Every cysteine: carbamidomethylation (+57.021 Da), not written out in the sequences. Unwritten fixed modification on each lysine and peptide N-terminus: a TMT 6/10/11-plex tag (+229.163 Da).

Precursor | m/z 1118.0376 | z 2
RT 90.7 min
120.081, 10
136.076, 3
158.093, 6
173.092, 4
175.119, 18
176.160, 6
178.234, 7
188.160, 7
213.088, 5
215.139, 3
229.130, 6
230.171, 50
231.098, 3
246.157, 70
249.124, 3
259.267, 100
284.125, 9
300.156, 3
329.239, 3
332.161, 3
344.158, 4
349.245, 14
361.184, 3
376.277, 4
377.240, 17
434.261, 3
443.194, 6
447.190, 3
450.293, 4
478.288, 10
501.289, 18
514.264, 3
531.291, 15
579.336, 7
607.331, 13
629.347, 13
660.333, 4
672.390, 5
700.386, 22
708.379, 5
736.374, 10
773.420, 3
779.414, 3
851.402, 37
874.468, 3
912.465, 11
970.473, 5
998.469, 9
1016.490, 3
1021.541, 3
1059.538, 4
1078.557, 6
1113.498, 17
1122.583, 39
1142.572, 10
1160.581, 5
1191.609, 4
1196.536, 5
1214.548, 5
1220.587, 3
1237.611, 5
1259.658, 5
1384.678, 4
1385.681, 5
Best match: FTEEDFN[Deamidated]TFTIEGLDAR
ID confidence: secure
Not ruled out: none in contention
Monoisotopic mass: 2234.0582 Da | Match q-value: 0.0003 | Species: Bacillus subtilis | Stretches of unproven order: G13-L14
Identified fragments: 246.157 = y2; 230.171 = tag ion; 1122.583 = y10; 851.402 = b5; 175.119 = y1; 1113.498 = b7; 377.240 = b1; 531.291 = y5; 349.245 = a1; 607.331 = b3; 478.288 = b2; 120.081 = imm F; 736.374 = b4; 998.469 = b6; 579.336 = a3; 158.093 = y1-NH3; 229.130 = y2-NH3; 708.379 = a4; 970.473 = a6; 1237.611 = y11; 1214.548 = b8; 1196.536 = b8-H2O; 213.088 = internal TE-H2O; 1385.681 = y12 M+1; 660.333 = y6; 1384.678 = y12; 344.158 = y3-NH3; 450.293 = a2; 1220.587 = y11-NH3; 874.468 = y8; 773.420 = y7; 1021.541 = y9; 215.139 = internal TI; 514.264 = y5-NH3; 300.156 = internal IEG; 231.098 = internal TE; 249.124 = internal TF; 361.184 = y3

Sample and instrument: organism=Bacillus subtilis PY79. Conditions of this sample: strain: PY79; material: mature spores; extract: high pH reversed-phase peptide fraction; fraction: 2. Peptides were produced with trypsin as the protease. Instrument | Orbitrap Fusion.